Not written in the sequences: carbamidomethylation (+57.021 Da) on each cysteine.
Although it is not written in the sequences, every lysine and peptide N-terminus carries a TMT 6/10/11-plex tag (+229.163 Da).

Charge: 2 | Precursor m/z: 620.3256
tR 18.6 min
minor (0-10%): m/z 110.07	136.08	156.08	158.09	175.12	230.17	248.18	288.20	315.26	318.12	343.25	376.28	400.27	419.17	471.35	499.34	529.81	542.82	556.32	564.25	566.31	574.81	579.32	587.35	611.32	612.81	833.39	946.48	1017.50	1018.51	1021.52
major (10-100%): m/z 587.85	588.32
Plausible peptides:
#1 LGVSM(+15.99)ATCR - 60%
Neutral mass: 1238.637 Da
Assigned peaks: y1-NH3 = 158.09 | y1 = 175.12 | intact tag = 230.17 | a1 = 315.26 | y2-NH3 = 318.12 | b1 = 343.25 | b2 = 400.27 | y3-NH3 = 419.17 | a3 = 471.35 | b3 = 499.34 | prec-CH4SO^2 = 588.32 | prec-H2O^2 = 611.32 | y8-CH4SO = 833.39

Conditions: In terms of species, the sample is from Oceanidesulfovibrio marinus. The sample: run type: fraction series; strain: CS1; material: cells. Cleavage enzyme: trypsin. Mass spectrometer Q Exactive Plus, fragmentation HCD.